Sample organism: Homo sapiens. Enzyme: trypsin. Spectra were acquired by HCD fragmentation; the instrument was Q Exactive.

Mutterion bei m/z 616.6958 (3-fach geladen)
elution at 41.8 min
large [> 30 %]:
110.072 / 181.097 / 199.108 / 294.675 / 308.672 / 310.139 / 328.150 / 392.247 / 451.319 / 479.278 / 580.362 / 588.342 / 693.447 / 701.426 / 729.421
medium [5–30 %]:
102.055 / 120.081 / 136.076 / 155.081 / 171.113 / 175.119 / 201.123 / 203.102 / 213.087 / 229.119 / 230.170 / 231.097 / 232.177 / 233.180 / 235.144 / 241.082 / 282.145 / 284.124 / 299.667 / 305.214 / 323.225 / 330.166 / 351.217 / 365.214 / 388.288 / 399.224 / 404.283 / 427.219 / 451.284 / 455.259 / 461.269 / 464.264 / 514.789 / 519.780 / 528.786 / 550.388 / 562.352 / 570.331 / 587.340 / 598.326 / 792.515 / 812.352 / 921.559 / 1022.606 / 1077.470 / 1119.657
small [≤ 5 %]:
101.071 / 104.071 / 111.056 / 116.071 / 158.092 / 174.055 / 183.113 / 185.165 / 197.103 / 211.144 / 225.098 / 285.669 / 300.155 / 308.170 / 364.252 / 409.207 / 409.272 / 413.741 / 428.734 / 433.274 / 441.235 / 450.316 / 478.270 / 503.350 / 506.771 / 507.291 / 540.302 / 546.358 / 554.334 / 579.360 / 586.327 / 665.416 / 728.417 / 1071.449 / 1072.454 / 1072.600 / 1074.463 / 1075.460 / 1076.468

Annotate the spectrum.
451.319 (y1 +K[+304.2071]); 580.362 (y2 +E); 693.447 (y3 +I); 792.515 (y4 +V); 921.559 (y5 +E); 1022.606 (y6 +T); 1119.657 (y7 +P); 392.247 (b1 +[+304.2071]-S); 479.278 (b2 +S); 308.672 (b3^2 +H); 729.421 (b4 +L); 365.214 (b4^2); 413.741 (b5^2 +P); 464.264 (b6^2 +T); 528.786 (b7^2 +E); 562.352 (y2-18); 461.269 (b2-18); 598.326 (b3-18); 299.667 (b3-18^2); 455.259 (b6-18^2); 519.780 (b7-18^2); 364.252 (a1); 451.284 (a2); 588.342 (a3); 701.426 (a4); 171.113 (int(PT-28)); 181.097 (int(PT-18)); 197.103 (int(SH-28)); 199.108 (int(PT)); 201.123 (int(EV-28)); 203.102 (int(TE-28)); 211.144 (int(LP)); 213.087 (int(TE-18)); 225.098 (int(SH)); 229.119 (int(EV)); 231.097 (int(TE)); 310.139 (int(PTE-18)); 328.150 (int(PTE)); 330.166 (int(TEV)); 427.219 (int(PTEV)); 441.235 (int(LPTE)); 540.302 (int(PTEVI)); 102.055 (imm E); 110.072 (imm H); 305.214 (intact tag)

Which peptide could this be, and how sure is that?
1. [+304.2071]-SSHLPTEVIEK[+304.2071] (confidence 99%)

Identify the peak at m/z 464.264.
m/z 464.264 corresponds to b6^2, i.e. the first 6 residues (SSHLPT), charge 2+.

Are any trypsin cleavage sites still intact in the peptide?
Count: 0.

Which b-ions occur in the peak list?
b1, b2, b3, b4, b5, b6 and b7.